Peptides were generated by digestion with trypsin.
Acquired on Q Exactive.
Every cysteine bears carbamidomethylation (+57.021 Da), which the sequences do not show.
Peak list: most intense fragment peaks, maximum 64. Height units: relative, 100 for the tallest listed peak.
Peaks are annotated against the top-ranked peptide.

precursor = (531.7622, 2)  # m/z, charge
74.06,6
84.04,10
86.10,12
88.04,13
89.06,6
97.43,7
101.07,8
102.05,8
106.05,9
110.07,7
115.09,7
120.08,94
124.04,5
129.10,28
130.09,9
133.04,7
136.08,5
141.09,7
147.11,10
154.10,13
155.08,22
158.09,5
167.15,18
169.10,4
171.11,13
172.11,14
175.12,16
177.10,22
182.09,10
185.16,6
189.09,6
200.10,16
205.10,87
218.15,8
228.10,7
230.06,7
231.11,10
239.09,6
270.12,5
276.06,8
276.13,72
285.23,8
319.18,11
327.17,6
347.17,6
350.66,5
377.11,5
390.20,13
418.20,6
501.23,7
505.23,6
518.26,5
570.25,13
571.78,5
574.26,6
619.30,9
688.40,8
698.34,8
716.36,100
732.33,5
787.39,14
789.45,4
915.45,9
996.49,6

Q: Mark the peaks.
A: 147.11 is y1 | 390.20 is y3 | 518.26 is y4 | 619.30 is y5 | 716.36 is y6 | 787.39 is y7 | 915.45 is y9 | 205.10 is b2 | 276.13 is b3 | 347.17 is b4 | 129.10 is y1-H2O | 130.09 is y1-NH3 | 501.23 is y4-NH3 | 698.34 is y6-H2O | 177.10 is a2 | 319.18 is a4 | 169.10 is int(AP) | 200.10 is int(GAA) | 327.17 is int(PTQ) | 570.25 is int(PTQNE) | 74.06 is immonium T | 84.04 is immonium E-H2O | 101.07 is immonium Q | 102.05 is immonium E | 120.08 is immonium F

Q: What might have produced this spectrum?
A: FGAAPTQNEK, 99%